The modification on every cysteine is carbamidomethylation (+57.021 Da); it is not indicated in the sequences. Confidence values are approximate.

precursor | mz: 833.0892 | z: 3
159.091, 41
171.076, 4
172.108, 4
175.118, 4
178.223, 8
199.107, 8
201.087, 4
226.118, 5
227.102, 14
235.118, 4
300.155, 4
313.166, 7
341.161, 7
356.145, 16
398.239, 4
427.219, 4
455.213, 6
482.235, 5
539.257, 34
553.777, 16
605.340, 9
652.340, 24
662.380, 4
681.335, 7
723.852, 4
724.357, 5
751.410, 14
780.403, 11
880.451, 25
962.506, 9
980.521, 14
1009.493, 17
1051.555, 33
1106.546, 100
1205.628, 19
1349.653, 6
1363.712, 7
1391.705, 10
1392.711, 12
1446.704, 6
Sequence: AEVFPHVTVAPGWPEEVLGSGYR - high, 99%
Modifications: none
Calculated monoisotopic mass: 2496.2438 Da
Explained intensity: 93%
Bonds covered: 16 of 22
From protein: Protein FAM151A (FAM151A, Q8WW52)
Protein positions: 468-490
Measured neutral mass: 2496.246 Da
Cleavage: one end was not made by the enzyme
Residues the ladder does not order: A1-E2, F4-H6, T8-V9, S20-Y22
Ions assigned: y1+ 175.12; y4+ 482.24; y5+ 539.26; y6+ 652.34; y7+ 751.41; y8+ 880.45; y9+ 1009.49; y10+ 1106.55; y10++ 553.78; y12+ 1349.65; y13+ 1446.70; y13++ 723.85; b2+ 201.09; b3+ 300.16; b6+ 681.34; b7+ 780.40; b9+ 980.52; b10+ 1051.56; b12+ 1205.63; b13+ 1391.71; b9-H2O+ 962.51; a13+ 1363.71; internal PE-CO 199.11; internal APG 226.12; internal PE 227.10; internal PH 235.12; internal PGW 341.16; internal PEE 356.15; internal PEEV 455.21; internal PHVTVA 605.34; imm(W) 159.09; y13++ iso1 724.36; b13+ iso1 1392.71

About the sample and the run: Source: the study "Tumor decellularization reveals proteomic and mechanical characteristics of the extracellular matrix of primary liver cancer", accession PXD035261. organism=Homo sapiens. Decellularized ECM scaffolds homogenized, reduced (DTT), alkylated (CAA), deglycosylated (PNGase F), trypsin digested in SDC, C18 stage-tip desalted; nanoLC-MS/MS on ReproSil C18, 90 min gradient, Orbitrap Fusion Lumos, positive mode, DDA with HCD. Digest: trypsin. MS instrument: Orbitrap Fusion Lumos | fragmentation: HCD.